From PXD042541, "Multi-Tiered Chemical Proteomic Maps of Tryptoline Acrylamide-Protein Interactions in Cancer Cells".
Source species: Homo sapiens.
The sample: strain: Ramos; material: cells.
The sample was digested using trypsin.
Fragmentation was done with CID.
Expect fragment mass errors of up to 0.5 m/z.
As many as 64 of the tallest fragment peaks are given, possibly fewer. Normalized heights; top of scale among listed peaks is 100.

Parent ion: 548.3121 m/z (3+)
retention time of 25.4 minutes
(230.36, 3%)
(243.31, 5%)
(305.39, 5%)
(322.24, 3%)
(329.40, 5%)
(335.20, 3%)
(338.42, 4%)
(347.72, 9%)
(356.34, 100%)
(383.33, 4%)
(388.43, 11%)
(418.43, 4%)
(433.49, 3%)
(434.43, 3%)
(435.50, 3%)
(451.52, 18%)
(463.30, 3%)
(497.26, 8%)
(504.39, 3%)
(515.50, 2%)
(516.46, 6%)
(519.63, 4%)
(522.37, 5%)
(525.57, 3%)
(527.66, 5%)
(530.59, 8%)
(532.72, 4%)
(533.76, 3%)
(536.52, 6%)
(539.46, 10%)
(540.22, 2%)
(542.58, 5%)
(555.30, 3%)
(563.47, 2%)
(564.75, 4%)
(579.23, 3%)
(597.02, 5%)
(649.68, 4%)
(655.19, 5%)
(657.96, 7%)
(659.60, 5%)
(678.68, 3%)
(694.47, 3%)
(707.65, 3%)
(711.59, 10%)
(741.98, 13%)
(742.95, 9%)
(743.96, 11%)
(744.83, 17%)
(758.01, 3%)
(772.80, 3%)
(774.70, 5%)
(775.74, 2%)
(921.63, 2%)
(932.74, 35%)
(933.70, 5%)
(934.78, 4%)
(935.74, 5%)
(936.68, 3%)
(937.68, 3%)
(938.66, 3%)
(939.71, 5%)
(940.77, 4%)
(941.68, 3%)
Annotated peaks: {"329.40": "y3 +PGR", "711.59": "y6 +PER", "356.34": "y6 2+", "418.43": "b1 +(+304.21)-L", "659.60": "b3 +QL", "932.74": "b6 +SAD", "933.70": "b6 isotope"}
Proposed peptide: (+304.21)-LQLSADPERPGR
Probability correct: 0.90
Elemental formula: C64[13C]7H120N20[15N]2O22
Monoisotopic mass: 1641.9123 Da
Precursor mass error: +1.3 ppm
Intensity explained: 36%
Bond coverage: 4 of 11
Taxon: Homo sapiens
Observed mass: 1641.914 Da
Order taken from the database: Q2-L3, S4-D6, P7-R9, P10-R12